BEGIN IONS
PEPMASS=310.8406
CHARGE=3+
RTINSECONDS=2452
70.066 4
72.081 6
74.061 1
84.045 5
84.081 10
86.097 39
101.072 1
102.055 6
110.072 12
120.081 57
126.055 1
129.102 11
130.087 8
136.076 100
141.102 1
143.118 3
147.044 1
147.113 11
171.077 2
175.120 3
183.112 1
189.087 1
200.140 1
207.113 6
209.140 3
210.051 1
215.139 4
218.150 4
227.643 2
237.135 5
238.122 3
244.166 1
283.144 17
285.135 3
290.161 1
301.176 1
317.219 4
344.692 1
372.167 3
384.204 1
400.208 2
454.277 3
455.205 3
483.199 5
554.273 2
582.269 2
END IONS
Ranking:
* LESFHVAK - 99%
PTMs: none | Molecular formula: C43H67N11O12 | Share of listed intensity explained: 57% | Backbone bonds with an ion: 6 of 7 | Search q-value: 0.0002 | Source protein: Electron transfer flavoprotein subunit beta (etfb-1, Q9TXI4) | Residues: 96-103 | Species: Caenorhabditis elegans | Neutral mass: 929.500 Da | Residues whose order the peaks leave open: L1-E2
Annotated peaks:
- 72.08: immonium V
- 74.06: y1(2+)
- 84.05: immonium E-H2O
- 84.08: immonium K-NH3
- 86.10: immonium L/I
- 102.06: immonium E
- 110.07: immonium H
- 120.08: immonium F
- 129.10: y1-H2O
- 130.09: y1-NH3
- 147.11: y1
- 200.14: y2-H2O
- 209.14: internal HV-CO
- 215.14: a2
- 218.15: y2
- 227.64: y4(2+)
- 237.14: internal HV
- 285.14: internal FH
- 301.18: y5(2+)
- 317.22: y3
- 344.69: y6(2+)
- 372.17: internal SFH
- 384.20: internal FHV
- 400.21: y7-H2O(2+)
- 454.28: y4

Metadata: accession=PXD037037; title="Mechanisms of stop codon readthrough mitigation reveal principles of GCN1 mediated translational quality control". The study covers Caenorhabditis elegans and Homo sapiens. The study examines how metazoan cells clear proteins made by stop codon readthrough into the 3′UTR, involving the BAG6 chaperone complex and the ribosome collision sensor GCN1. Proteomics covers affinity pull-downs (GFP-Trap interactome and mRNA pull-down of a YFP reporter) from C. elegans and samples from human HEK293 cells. Protease used: trypsin. The spectra come from Q Exactive HF, and fragmentation was by HCD.